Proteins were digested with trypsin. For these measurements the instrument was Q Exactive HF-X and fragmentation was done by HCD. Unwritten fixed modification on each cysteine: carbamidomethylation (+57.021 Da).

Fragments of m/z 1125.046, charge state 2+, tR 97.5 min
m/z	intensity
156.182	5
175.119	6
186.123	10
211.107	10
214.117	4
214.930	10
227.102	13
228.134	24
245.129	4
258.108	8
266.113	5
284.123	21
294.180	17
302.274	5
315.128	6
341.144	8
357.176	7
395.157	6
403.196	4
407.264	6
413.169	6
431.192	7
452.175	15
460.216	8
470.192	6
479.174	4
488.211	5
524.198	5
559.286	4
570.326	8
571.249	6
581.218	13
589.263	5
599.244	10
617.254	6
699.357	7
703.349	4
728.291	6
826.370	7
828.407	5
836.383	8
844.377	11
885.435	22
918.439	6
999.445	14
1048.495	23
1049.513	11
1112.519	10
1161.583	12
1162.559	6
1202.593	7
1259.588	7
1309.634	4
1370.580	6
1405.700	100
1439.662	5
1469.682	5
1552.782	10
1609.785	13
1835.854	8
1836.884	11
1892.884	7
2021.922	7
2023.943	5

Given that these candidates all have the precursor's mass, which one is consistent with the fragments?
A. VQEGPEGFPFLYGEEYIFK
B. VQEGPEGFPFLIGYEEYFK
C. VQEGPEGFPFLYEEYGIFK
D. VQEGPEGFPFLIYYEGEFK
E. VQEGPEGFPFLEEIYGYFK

Final answer: A, VQEGPEGFPFLYGEEYIFK. The number of matched b and y ions is 18 for A, 14 for B, 16 for C, 14 for D and 14 for E.

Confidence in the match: 0.99
Interpreted peaks:
y2 294.180
y3 407.264
y4 570.326
y6 828.407
y7 885.435
y8 1048.495
y9 1161.583
y11 1405.700
y11^2 703.349
y12 1552.782
y13 1609.785
y15 1835.854
y15^2 918.439
y16 1892.884
y17 2021.922
b2 228.134
b3 357.176
b8 844.377
b2-NH3 211.107
b8-H2O 826.370
internal PE 227.102
internal FP 245.129
internal QE 258.108
internal EGP-H2O 266.113
internal EGP 284.123
internal QEG 315.128
internal GPEG 341.144
internal PEGF 431.192
internal YGEE 479.174